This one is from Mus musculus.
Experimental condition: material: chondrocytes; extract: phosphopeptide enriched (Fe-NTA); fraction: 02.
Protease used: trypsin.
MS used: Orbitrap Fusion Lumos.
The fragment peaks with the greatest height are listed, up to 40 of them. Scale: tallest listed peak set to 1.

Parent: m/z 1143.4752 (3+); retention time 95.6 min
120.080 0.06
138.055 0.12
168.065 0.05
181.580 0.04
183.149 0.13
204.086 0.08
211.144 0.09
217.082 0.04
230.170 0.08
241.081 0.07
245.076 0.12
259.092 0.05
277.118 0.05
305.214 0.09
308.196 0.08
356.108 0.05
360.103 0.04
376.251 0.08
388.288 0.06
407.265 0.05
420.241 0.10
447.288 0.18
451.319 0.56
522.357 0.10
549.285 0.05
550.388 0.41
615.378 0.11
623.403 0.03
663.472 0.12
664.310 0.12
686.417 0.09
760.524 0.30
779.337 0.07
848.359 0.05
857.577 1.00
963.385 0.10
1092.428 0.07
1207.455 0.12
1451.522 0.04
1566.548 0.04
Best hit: (tmtpro)-DEDDS(ph)DEDEDDEEEDEFEPPIVK(tmtpro)
How sure: 99%
Next best: nothing close
Chemical formula: C127[13C]14H209N26[15N]4O66P; Explained intensity: 79%; Bond coverage: 9 of 22; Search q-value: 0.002; From protein: Nucleolin (Ncl, P09405); Protein positions: 153-175; Observed mass: 3427.404 Da; Peptide ends: one end was not made by the enzyme; Stretches of unproven order: S5-E18
Matched peaks: F immonium (120.08) | int PI-CO (183.15) | int PI (211.14) | int ED-CO (217.08) | int EE-H2O (241.08) | int ED (245.08) | int EE (259.09) | int EF (277.12) | intact tag (305.21) | int PPI (308.20) | int EDD (360.10) | int PPIV (407.27) | b(1) (420.24) | y(1) (451.32) | b(2) (549.29) | y(2) (550.39) | y(3) (663.47) | b(3) (664.31) | y(4) (760.52) | b(4) (779.34) | b(5)-H3PO4 (848.36) | y(5) (857.58) | b(6)-H3PO4 (963.39) | b(7)-H3PO4 (1092.43) | b(8)-H3PO4 (1207.46) | b(10)-H3PO4 (1451.52) | b(11)-H3PO4 (1566.55)